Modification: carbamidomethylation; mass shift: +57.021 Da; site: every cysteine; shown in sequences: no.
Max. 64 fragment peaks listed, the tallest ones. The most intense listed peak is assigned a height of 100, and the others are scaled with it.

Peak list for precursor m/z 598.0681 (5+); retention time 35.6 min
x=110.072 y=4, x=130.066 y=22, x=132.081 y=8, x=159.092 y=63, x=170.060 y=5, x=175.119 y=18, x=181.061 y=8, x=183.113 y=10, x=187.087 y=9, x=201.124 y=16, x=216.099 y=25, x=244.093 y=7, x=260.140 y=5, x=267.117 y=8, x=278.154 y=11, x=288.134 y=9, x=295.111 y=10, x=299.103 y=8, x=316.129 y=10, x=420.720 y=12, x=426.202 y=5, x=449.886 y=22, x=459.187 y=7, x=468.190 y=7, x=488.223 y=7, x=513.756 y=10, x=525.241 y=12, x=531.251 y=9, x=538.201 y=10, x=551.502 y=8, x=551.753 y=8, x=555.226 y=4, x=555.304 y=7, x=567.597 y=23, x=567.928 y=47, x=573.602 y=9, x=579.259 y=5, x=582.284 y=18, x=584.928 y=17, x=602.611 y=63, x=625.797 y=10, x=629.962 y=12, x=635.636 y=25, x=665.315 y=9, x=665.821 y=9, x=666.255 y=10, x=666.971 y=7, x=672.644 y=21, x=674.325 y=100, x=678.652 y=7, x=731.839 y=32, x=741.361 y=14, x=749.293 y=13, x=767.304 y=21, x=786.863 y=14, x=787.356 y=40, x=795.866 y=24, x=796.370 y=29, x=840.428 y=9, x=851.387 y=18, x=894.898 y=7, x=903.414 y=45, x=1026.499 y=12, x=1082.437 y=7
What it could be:
1. M[Oxidation]FNEQTWEVSQQDPSHGEVGEHKDR (99%)
PTMs: oxidation on M1
Mass error: +3.1 ppm
Bond coverage: 18 of 24
Source protein: Zinc finger and SCAN domain-containing protein 9 (ZSCAN9, O15535)
Location: 216-240
Taxon: Homo sapiens
Fragment ions: 110.072 is imm H, 159.092 is imm W, 175.119 is y1, 216.099 is internal SQ, 244.093 is internal NE, 260.140 is internal TW-CO, 267.117 is a2, 278.154 is y4^2, 288.134 is internal TW, 295.111 is b2, 316.129 is internal WE, 420.720 is y7^2, 449.886 is y12^3, 459.187 is internal SQQD, 488.223 is y13^3, 513.756 is y9^2, 538.201 is b4, 555.304 is y4, 573.602 is y15^3, 582.284 is y10^2, 602.611 is y16^3, 625.797 is y11^2, 635.636 is y17^3, 665.315 is y12-H2O^2, 665.821 is y12-NH3^2, 666.255 is b5, 674.325 is y12^2, 678.652 is y18^3, 731.839 is y13^2, 741.361 is y6, 749.293 is b6-H2O, 767.304 is b6, 786.863 is y14-H2O^2, 787.356 is y14-NH3^2, 795.866 is y14^2, 796.370 is y14^2+i, 840.428 is y7, 851.387 is y15-NH3^2, 894.898 is y16-NH3^2, 903.414 is y16^2, 1026.499 is y9, 1082.437 is b8

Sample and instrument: The sample analysed here came from Homo sapiens. The peptides result from digestion with trypsin. Fragmentation method: HCD.